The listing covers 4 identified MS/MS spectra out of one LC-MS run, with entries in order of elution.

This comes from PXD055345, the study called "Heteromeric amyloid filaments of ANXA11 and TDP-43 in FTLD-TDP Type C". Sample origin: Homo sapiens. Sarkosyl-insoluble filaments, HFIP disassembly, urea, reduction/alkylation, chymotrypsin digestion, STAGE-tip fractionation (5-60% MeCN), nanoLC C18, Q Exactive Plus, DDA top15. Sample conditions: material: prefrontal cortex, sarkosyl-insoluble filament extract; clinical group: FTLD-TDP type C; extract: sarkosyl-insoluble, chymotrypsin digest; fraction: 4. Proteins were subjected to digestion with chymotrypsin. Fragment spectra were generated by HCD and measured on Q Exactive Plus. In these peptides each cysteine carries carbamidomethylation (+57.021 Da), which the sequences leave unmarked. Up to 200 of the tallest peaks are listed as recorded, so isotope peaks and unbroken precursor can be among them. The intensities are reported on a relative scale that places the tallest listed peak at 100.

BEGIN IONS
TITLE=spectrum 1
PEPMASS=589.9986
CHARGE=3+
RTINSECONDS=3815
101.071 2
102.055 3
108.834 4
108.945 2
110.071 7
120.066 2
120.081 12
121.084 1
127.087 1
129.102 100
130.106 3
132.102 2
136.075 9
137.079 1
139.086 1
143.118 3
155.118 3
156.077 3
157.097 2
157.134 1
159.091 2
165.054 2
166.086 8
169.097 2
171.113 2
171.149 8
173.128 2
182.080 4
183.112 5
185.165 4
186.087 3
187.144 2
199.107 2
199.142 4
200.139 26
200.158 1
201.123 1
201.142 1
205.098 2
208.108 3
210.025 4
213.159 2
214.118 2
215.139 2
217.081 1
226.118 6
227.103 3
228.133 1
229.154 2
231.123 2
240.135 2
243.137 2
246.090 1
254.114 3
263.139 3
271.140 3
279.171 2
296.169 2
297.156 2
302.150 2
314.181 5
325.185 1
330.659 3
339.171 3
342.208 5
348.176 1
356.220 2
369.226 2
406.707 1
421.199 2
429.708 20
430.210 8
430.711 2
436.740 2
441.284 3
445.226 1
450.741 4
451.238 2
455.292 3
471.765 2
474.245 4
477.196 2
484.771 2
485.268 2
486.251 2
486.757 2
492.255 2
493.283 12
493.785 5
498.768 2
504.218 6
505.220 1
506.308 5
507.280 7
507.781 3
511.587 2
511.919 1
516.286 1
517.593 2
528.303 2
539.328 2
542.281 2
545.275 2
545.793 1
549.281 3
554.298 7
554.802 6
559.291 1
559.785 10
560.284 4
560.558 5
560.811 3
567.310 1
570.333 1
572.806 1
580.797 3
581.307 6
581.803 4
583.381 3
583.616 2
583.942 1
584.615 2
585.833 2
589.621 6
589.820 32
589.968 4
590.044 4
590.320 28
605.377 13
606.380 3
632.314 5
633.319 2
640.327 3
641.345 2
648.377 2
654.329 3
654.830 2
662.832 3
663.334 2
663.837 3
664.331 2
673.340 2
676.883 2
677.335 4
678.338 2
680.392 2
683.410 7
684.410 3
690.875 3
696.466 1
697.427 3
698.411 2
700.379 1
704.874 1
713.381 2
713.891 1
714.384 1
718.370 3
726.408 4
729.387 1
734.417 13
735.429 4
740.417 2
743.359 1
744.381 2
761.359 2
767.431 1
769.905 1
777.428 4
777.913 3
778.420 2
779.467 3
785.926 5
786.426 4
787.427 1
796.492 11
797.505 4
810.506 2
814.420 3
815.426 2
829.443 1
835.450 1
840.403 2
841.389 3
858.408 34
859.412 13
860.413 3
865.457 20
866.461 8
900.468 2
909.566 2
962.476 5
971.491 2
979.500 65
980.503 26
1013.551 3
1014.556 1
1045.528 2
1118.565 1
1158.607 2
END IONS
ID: VNKVIELLPEKHGQY as its M+1 isotope 0.99
Identified fragments: 101.071 Imm-Q; 102.055 Imm-E; 110.071 Imm-H; 136.075 Imm-Y; 137.079 Imm-Y M+1; 182.080 y1; 214.118 b2; 325.185 b3-NH3; 342.208 b3; 356.220 int. IEL; 421.199 y7-NH3^2+; 429.708 y7^2+; 430.210 y7^2+ M+1; 430.711 y7^2+ M+2; 441.284 b4; 451.238 int. KHGQ; 455.292 b8^2+; 486.251 y8^2+; 486.757 y8^2+ M+1; 492.255 int. PEKH; 504.218 y4; 505.220 y4 M+1; 632.314 y5; 633.319 y5 M+1; 677.335 int. PEKHGQ; 678.338 int. PEKHGQ M+1; 683.410 b6; 684.410 b6 M+1; 704.874 y12-NH3^2+; 713.381 y12^2+; 761.359 y6; 777.428 y13^2+; 779.467 b7-NH3; 796.492 b7; 840.403 y7-H2O; 841.389 y7-NH3; 858.408 y7; 859.412 y7 M+1; 860.413 y7 M+2; 909.566 b8; 971.491 y8

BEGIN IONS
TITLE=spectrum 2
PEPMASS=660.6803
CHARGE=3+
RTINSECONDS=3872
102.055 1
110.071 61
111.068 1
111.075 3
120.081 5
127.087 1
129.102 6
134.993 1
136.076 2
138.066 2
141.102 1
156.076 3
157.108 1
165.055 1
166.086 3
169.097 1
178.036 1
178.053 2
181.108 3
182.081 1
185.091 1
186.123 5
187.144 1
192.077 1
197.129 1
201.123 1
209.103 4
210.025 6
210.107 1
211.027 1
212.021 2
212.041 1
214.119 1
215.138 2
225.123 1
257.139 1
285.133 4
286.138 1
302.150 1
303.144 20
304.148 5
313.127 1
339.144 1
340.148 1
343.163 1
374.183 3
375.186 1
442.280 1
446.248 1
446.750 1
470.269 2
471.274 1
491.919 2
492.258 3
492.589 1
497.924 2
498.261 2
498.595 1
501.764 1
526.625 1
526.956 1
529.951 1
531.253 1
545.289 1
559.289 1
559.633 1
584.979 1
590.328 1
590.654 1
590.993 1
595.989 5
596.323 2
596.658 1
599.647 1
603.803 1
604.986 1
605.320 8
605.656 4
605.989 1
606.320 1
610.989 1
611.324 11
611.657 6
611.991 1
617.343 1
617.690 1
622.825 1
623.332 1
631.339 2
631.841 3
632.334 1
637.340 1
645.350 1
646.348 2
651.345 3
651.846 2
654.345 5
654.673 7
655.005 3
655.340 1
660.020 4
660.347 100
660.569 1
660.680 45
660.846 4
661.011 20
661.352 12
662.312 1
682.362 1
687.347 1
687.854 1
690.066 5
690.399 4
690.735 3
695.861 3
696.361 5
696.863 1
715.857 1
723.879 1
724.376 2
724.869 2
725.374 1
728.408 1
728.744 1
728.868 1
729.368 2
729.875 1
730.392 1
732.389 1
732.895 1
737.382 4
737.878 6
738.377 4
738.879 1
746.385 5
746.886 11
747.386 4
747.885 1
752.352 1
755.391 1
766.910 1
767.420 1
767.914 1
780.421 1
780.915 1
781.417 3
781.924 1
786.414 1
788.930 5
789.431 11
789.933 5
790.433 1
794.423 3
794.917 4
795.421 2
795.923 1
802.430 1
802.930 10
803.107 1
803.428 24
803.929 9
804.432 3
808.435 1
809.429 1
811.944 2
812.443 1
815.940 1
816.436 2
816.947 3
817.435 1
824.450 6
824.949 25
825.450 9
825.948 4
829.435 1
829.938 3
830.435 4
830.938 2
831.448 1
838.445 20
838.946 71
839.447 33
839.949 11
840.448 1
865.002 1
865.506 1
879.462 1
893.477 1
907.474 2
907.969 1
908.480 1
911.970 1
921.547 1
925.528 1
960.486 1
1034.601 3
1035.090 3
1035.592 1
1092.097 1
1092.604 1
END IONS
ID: RLAEQHRQIEETLAHF as its M+2 isotope 0.99
Identified fragments: 102.055 Imm-E; 110.071 Imm-H; 111.075 Imm-H M+1; 120.081 Imm-F; 127.087 b2-NH3^2+; 166.086 y1; 285.133 y2-H2O; 286.138 y2-H2O M+1; 303.144 y2; 304.148 y2 M+1; 374.183 y3; 375.186 y3 M+1; 446.248 b7^2+; 446.750 b7^2+ M+1; 470.269 b4; 471.274 b4 M+1; 501.764 b8-NH3^2+; 622.825 b10-NH3^2+; 623.332 b10-NH3^2+ M+1; 631.339 b10^2+; 631.841 b10^2+ M+1; 687.347 b11-NH3^2+; 687.854 b11-NH3^2+ M+1; 695.861 b11^2+; 696.361 b11^2+ M+1; 696.863 b11^2+ M+2; 737.382 b12-H2O^2+; 737.878 b12-NH3^2+; 738.377 b12-NH3^2+ M+1; 738.879 b12-NH3^2+ M+2; 746.385 b12^2+; 746.886 b12^2+ M+1; 747.386 b12^2+ M+2; 747.885 b12^2+ M+3; 802.930 b13^2+; 803.428 b13^2+ M+1; 803.929 b13^2+ M+2; 804.432 b13^2+ M+3; 829.435 b14-H2O^2+; 829.938 b14-NH3^2+; 830.435 b14-NH3^2+ M+1; 830.938 b14-NH3^2+ M+2; 838.445 b14^2+; 838.946 b14^2+ M+1; 839.447 b14^2+ M+2; 839.949 b14^2+ M+3

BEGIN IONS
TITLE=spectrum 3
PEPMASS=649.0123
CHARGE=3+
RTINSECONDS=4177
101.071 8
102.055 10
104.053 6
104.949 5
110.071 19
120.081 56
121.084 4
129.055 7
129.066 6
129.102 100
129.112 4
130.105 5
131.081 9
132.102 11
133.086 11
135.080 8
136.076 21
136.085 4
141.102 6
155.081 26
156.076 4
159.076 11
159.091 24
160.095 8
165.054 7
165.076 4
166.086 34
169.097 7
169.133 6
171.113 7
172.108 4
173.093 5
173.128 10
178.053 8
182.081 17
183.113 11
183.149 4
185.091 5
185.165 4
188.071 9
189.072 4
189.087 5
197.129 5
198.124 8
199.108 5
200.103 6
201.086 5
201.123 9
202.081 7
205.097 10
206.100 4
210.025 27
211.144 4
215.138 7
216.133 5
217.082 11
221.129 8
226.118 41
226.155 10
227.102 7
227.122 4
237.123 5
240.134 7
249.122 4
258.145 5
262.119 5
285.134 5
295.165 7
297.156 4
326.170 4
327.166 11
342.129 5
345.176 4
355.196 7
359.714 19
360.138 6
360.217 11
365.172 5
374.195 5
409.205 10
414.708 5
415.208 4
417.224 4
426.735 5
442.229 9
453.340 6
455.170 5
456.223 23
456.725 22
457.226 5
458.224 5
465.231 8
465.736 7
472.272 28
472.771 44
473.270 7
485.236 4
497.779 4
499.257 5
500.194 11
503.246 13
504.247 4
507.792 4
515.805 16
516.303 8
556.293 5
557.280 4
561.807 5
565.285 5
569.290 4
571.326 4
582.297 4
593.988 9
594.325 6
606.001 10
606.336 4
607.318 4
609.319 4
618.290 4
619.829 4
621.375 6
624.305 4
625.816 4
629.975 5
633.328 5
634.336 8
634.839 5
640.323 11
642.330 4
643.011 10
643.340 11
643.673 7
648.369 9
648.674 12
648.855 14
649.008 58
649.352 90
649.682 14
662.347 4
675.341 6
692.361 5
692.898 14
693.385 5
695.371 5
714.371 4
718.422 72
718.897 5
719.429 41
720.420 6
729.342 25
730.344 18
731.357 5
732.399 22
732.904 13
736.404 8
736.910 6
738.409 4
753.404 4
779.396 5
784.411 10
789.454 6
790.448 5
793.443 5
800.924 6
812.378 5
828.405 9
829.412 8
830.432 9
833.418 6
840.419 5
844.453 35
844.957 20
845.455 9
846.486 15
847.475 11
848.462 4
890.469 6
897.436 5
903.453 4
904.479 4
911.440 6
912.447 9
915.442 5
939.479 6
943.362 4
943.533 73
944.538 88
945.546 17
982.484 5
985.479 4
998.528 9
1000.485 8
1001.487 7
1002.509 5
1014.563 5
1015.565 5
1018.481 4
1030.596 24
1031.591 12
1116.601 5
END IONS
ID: SEKSAPEVTAPGAPAYRVL as its M+2 isotope 0.99
Identified fragments: 102.055 Imm-E; 129.112 Imm-R; 132.102 y1; 136.076 Imm-Y; 173.093 b3^2+; 189.087 a2; 217.082 b2; 226.118 int. APG; 227.122 int. APG M+1; 240.134 int. APA; 297.156 int. APGA; 326.170 int. PEV; 327.166 b3-H2O; 345.176 b3; 359.714 y6^2+; 360.217 y6^2+ M+1; 365.172 b7^2+; 414.708 b8^2+; 415.208 b8^2+ M+1; 456.223 b9-H2O^2+; 456.725 b9-H2O^2+ M+1; 457.226 b9-H2O^2+ M+2; 465.231 b9^2+; 465.736 b9^2+ M+1; 472.272 y9^2+; 472.771 y9^2+ M+1; 473.270 y9^2+ M+2; 485.236 b5-H2O; 503.246 b5; 504.247 b5 M+1; 507.792 y10^2+; 582.297 b6-H2O; 621.375 y5; 718.422 y6; 719.429 y6 M+1; 729.342 b7; 730.344 b7 M+1; 789.454 y7; 828.405 b8; 829.412 b8 M+1; 846.486 y8; 911.440 b9-H2O; 912.447 b9-H2O M+1; 943.533 y9; 944.538 y9 M+1; 945.546 y9 M+2; 982.484 b10-H2O; 1000.485 b10; 1001.487 b10 M+1; 1014.563 y10; 1015.565 y10 M+1

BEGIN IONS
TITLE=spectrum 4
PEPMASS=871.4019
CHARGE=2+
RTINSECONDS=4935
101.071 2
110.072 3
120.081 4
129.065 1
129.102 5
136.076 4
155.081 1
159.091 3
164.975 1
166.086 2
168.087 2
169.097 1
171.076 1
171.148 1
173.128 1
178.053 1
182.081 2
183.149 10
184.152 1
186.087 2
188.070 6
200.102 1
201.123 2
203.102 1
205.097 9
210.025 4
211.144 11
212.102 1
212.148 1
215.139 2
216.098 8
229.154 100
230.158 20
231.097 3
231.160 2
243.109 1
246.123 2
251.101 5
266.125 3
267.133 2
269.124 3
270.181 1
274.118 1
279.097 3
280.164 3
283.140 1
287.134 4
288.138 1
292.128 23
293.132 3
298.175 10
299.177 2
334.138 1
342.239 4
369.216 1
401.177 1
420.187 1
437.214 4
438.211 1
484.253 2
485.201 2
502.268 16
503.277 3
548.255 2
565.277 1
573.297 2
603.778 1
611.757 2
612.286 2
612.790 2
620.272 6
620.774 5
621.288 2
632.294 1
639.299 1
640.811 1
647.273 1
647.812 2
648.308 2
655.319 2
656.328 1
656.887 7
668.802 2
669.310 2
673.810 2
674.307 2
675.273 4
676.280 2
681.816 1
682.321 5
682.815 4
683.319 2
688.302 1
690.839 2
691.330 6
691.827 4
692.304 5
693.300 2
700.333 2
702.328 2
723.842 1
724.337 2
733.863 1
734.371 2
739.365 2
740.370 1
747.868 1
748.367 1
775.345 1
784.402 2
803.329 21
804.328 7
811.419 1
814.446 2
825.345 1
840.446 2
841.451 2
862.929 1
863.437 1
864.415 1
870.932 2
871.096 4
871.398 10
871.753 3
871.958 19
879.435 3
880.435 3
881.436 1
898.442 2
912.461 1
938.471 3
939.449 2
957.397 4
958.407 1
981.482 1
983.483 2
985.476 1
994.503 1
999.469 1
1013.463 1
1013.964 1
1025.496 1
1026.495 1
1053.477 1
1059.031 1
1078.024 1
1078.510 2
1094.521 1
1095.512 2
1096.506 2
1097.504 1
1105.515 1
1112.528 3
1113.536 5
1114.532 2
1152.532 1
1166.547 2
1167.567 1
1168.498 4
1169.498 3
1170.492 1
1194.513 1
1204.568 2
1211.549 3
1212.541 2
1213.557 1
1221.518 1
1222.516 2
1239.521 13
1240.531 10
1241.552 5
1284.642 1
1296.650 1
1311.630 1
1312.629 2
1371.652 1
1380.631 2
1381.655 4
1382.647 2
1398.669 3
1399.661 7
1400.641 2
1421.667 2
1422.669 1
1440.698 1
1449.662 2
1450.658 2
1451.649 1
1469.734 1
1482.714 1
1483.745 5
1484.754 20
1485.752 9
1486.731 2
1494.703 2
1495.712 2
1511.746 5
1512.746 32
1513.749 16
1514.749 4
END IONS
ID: DYSTAHQPGPNAPLSW as its M+1 isotope 0.99
Identified fragments: 101.071 Imm-Q; 110.072 Imm-H; 136.076 Imm-Y; 159.091 Imm-W; 205.097 y1; 251.101 a2; 269.124 int. GPN; 274.118 y2-H2O; 279.097 b2; 280.164 int. PLS-H2O; 283.140 int. QPG; 292.128 y2; 293.132 y2 M+1; 298.175 int. PLS; 299.177 int. PLS M+1; 437.214 int. PGPNA; 438.211 int. TAHQ; 484.253 y4-H2O; 502.268 y4; 573.297 y5; 611.757 b12-NH3^2+; 620.272 b12^2+; 620.774 b12^2+ M+1; 647.273 a6; 668.802 b13^2+; 669.310 b13^2+ M+1; 675.273 b6; 676.280 b6 M+1; 784.402 y7; 803.329 b7; 804.328 b7 M+1; 938.471 y9; 957.397 b9; 958.407 b9 M+1; 1168.498 b11; 1169.498 b11 M+1; 1170.492 b11 M+2; 1221.518 b12-H2O; 1222.516 b12-NH3; 1239.521 b12; 1240.531 b12 M+1; 1449.662 b14; 1450.658 b14 M+1